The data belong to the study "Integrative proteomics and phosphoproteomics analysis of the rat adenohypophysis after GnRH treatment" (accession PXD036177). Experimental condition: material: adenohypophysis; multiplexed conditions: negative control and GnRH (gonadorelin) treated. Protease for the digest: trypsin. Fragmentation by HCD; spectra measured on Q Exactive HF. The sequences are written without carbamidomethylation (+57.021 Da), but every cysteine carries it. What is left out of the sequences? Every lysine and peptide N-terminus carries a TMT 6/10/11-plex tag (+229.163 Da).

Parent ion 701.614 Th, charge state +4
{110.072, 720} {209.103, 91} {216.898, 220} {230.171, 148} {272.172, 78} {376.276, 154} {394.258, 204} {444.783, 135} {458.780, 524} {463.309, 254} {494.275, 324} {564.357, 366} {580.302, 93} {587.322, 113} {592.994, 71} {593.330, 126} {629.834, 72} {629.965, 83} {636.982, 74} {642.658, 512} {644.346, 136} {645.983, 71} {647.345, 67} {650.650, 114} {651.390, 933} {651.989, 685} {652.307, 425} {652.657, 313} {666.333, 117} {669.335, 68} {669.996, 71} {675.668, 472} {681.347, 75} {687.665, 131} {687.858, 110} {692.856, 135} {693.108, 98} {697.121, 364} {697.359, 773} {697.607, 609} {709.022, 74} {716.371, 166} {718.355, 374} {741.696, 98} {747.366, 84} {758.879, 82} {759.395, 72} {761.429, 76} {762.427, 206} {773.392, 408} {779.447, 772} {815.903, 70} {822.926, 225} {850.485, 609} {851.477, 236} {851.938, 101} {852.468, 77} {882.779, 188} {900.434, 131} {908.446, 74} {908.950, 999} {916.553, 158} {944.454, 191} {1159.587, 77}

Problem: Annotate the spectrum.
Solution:
- 376.276: y1
- 463.309: y2
- 564.357: y3
- 651.390: y4
- 779.447: y5
- 850.485: y6
- 494.275: y7^2
- 1159.587: y9
- 580.302: y9^2
- 629.834: y10^2
- 758.879: y13^2
- 815.903: y14^2
- 944.454: y16^2
- 629.965: y16^3
- 394.258: b3^2
- 916.553: b4
- 458.780: b4^2
- 587.322: b6^2
- 644.346: b7^2
- 687.858: b8^2
- 716.371: b9^2
- 773.392: b10^2
- 822.926: b11^2
- 908.950: b13^2
- 651.989: b14^3
- 675.668: b15^3
- 718.355: b16^3
- 747.366: b17^3
- 762.427: y5-17
- 900.434: b13-17^2
- 697.359: prec-17^4
- 209.103: internal HA
- 110.072: imm(H)
- 230.171: tag ion
- 697.607: prec-17^4 M+1

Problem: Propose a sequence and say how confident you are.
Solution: KAEEPCNSGNVGDHAQSTSK - 0.99